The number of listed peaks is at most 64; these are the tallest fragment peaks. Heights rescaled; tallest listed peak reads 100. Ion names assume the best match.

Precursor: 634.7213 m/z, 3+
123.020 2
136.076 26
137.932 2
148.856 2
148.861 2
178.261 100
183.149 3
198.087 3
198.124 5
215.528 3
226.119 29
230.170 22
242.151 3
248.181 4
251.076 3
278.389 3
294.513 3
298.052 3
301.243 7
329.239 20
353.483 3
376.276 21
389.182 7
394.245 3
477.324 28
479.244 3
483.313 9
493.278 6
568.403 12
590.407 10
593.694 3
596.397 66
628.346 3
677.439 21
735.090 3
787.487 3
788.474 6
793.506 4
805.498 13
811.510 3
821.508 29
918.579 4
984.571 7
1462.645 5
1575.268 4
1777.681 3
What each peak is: 376.276 is y1, 477.324 is y2, 590.407 is y3, 677.439 is y4, 805.498 is y5, 918.579 is y6, 329.239 is b1, 483.313 is b3, 596.397 is b4, 821.508 is b6, 984.571 is b7, 787.487 is y5-18, 788.474 is y5-17, 394.245 is y5-18^2, 301.243 is a1, 568.403 is a4, 198.124 is internal-PQ-28, 226.119 is internal-PQ, 242.151 is internal-LQ, 389.182 is internal-PQY, 493.278 is internal-PGLPQ, 136.076 is Y immonium, 230.170 is tag ion
Putative peptide: (+229.16)-VPGLPQYLQSLTK(+229.16) (confidence 99%)
Elemental formula: C83[13C]8H150N18[15N]2O23
Theoretical neutral mass: 1901.1392 Da
Explained intensity: 69%
Precursor neutral mass: 1901.142 Da

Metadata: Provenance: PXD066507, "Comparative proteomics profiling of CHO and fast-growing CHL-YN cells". organism=Cricetulus griseus. Recorded for this sample: tmt channels: CHO-K1-IgG cells, CHL-YN-IgG cells, lung tissue (triplicates); fraction: 23. Proteins were digested with trypsin. Spectra were acquired by HCD fragmentation; the instrument was Orbitrap Fusion Lumos.